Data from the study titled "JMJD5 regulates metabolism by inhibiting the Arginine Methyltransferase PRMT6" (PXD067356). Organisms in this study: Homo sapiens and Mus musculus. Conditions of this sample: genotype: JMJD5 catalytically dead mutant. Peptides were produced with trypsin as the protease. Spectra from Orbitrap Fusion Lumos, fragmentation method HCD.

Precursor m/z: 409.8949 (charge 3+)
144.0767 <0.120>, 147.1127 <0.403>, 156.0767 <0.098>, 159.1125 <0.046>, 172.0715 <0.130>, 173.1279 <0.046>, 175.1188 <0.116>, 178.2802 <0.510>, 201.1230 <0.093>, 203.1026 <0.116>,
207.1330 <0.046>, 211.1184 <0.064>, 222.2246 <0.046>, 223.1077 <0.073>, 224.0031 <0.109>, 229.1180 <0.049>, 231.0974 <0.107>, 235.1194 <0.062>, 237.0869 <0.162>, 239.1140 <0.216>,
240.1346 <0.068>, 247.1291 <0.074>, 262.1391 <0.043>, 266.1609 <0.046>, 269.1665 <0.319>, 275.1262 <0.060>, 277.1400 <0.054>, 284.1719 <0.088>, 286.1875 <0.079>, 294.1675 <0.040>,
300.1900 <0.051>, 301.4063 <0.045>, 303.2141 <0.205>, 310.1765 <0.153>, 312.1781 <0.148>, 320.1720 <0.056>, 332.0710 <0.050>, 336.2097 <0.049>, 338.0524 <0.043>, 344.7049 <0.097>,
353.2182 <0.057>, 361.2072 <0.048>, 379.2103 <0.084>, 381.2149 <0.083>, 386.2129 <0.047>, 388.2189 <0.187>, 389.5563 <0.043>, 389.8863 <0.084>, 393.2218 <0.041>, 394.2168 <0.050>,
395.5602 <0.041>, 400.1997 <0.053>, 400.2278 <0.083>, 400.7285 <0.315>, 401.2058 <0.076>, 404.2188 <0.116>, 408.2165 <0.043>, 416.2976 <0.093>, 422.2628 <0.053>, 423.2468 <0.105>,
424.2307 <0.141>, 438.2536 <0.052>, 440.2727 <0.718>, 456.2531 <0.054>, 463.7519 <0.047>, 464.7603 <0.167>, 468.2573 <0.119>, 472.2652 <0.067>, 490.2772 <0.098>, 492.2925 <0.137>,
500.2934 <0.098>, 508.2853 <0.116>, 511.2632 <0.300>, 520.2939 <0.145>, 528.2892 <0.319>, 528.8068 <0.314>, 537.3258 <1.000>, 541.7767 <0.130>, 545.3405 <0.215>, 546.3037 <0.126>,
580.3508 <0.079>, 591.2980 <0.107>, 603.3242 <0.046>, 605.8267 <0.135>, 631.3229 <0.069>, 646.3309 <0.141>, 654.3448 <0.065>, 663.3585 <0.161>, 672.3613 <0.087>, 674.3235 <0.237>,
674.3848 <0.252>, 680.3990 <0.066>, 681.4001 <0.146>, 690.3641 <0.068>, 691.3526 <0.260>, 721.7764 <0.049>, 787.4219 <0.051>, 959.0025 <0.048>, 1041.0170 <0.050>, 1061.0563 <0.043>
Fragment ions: 537.3258: y4; 440.2727: y3; 147.1127: y1; 269.1665: y4++; 528.2892: b4; 528.8068: y8++; 511.2632: b4-NH3; 691.3526: b5; 674.3235: b5-NH3; 303.2141: y2; 663.3585: a5; 520.2939: y4-NH3; 424.2307: b3-NH3; 172.0715: b1; 144.0767: a1; 404.2188: precursor-NH3+++; 423.2468: b3-H2O; 500.2934: a4; 286.1875: y2-NH3; 472.2652: y7++; 235.1194: int PH; 422.2628: y3-H2O; 787.4219: y6; 394.2168: y6++; 463.7519: y7-NH3++; 294.1675: int HR
Match: [+43.0058]-QIRSYPHRK
P(correct): 90%
Other candidates: none
Modified residues: carbamylation on the N-terminus | Mass error: -0.3 ppm | Share of listed intensity explained: 44% | Bond coverage: 8 of 8 | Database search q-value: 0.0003 | Taxon: Homo sapiens | Precursor neutral mass: 1226.663 Da